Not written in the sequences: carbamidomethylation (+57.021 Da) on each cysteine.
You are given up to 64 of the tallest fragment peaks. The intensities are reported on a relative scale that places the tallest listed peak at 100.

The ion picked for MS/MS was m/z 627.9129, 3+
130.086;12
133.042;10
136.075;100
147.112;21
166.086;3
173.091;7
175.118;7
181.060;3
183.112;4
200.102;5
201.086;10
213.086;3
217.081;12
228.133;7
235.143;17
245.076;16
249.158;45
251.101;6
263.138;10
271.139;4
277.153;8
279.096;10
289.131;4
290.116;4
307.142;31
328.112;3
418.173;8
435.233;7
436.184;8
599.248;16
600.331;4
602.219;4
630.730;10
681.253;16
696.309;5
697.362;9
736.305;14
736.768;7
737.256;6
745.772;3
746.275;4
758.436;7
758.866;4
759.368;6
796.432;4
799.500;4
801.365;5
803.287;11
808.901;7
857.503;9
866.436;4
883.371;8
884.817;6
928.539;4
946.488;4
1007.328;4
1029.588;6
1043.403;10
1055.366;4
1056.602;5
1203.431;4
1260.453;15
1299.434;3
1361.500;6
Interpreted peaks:
y1-17 130.086
imm. C(cam) 133.042
imm. Y 136.075
y1 147.112
DE-28 internal 217.081
DE internal 245.076
a2 249.158
YD-28 internal 251.101
b2 277.153
YD internal 279.096
y2-18 289.131
y2-17 290.116
y2 307.142
y3-18 418.173
y3 436.184
y4 599.248
y8^2 602.219
y9^2 630.730
y10^2 681.253
y5 736.305
y11-18^2 736.768
y11-17^2 737.256
y11^2 745.772
y11^2 isotope 746.275
y12^2 803.287
y6 883.371
y13^2 884.817
y7 1043.403
y8 1203.431
y9 1260.453
y10 1361.500
Candidate peptides:
1. IYDETGCCFHYECK: almost certain
Chemical formula: C80H112N20O27S3
Theoretical neutral mass: 1880.7168 Da
Share of listed intensity explained: 70%
Cleavages seen: 13 of 13
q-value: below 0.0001
Measured neutral mass: 1880.717 Da
Order taken from the database: none

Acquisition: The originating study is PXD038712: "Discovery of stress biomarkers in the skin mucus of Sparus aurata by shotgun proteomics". Derived from Sparus aurata. Experimental condition: material: skin mucus; treatment: hypoxia. Proteins were cut into peptides with trypsin. MS instrument: Q Exactive.